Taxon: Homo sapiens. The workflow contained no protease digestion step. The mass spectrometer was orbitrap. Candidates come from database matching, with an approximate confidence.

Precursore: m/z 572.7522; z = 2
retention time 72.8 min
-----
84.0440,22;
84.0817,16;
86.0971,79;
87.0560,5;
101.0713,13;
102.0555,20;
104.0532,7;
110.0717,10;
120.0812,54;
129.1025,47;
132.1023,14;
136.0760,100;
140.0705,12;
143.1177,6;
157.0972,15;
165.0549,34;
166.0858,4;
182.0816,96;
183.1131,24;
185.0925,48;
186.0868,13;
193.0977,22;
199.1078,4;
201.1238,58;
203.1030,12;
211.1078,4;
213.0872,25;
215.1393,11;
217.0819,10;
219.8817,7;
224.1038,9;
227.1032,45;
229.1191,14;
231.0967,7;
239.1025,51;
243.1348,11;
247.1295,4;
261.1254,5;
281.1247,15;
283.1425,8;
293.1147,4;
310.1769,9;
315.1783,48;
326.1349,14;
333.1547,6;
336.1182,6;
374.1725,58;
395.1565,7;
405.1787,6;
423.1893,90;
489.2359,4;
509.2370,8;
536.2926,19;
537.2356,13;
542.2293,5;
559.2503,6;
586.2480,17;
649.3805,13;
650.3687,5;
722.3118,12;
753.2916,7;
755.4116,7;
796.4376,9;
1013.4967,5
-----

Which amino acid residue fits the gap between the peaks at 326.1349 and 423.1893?
The gap amounts to 97.0544; the matching residue is proline (P) at residue mass 97.0528.

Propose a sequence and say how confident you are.
NAPEFYPSGY - 0.99

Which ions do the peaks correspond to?
84.0440 = immonium E-H2O; 87.0560 = a1; 102.0555 = immonium E; 120.0812 = immonium F; 136.0760 = immonium Y; 182.0816 = y1; 186.0868 = b2; 239.1025 = y2; 283.1425 = b3; 326.1349 = y3; 374.1725 = int(PEF); 395.1565 = b4-NH3; 405.1787 = y4-H2O; 423.1893 = y4; 537.2356 = int(PEFY); 542.2293 = b5-NH3; 559.2503 = b5; 586.2480 = y5; 722.3118 = b6

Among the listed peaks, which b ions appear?
b2, b3, b5 and b6.

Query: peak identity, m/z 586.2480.
Ion: y5. m/z: 586.2480. Corresponds to the last 5 residues (YPSGY), charge 1+.